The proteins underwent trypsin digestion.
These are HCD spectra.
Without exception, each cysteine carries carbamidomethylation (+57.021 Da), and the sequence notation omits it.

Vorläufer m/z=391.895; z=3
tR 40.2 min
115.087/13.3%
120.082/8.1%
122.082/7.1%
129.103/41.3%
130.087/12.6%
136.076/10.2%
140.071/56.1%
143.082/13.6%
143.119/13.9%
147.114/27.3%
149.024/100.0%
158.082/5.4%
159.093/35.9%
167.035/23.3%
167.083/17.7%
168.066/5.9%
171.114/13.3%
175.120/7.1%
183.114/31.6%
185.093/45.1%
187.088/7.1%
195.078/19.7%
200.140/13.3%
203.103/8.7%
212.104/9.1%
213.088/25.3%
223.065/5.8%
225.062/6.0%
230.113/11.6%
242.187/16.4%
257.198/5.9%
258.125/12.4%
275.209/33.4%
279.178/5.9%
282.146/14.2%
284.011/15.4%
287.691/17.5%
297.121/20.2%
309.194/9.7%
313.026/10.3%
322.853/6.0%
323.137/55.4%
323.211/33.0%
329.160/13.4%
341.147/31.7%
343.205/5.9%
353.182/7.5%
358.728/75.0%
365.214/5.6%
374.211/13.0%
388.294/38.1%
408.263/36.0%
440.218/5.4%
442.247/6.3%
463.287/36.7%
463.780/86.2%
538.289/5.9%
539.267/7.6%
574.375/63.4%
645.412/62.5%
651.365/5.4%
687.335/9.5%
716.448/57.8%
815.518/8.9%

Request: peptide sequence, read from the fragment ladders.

Precursor: m/z 391.895; charge: 3+; neutral mass: 1172.663 Da.

y series | from C-terminus | start H2O + H+ (19.018):
y1 147.114: +128.096 = K
y2 275.209: +128.095 = K
y3 388.294: +113.085 = L/I
y4 574.375: +186.081 = W
y5 645.412: +71.037 = A
y6 716.448: +71.036 = A
y7 815.518: +99.070 = V
MH+ minus the last y ion: 358.15 = a stretch of undetermined residues

Sequence with mass gaps: [358.15]VAAWLKK. Read L as L or I.

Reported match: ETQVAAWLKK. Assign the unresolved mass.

The gap of 358.15 is ETQ, calculated 358.149.
The whole peptide comes to 1172.655 Da, against 1172.663 measured.

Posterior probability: 0.99
Annotation:
115.087: int AA-CO
129.103: y(1)-H2O
130.087: y(1)-NH3
143.082: int AA
143.119: int VA-CO
147.114: y(1)
159.093: imm. W
171.114: int VA
203.103: a(2)
212.104: int TQ-H2O
213.088: b(2)-H2O
230.113: int TQ
242.187: int LK
257.198: y(2)-H2O
258.125: int AW
275.209: y(2)
279.178: y(4)-NH3++
287.691: y(4)++
323.211: y(5)++
329.160: int AAW
341.147: b(3)-H2O
358.728: y(6)++
388.294: y(3)
408.263: y(7)++
440.218: b(4)-H2O
442.247: int AAWL
463.780: y(8)-NH3++
574.375: y(4)
645.412: y(5)
716.448: y(6)
815.518: y(7)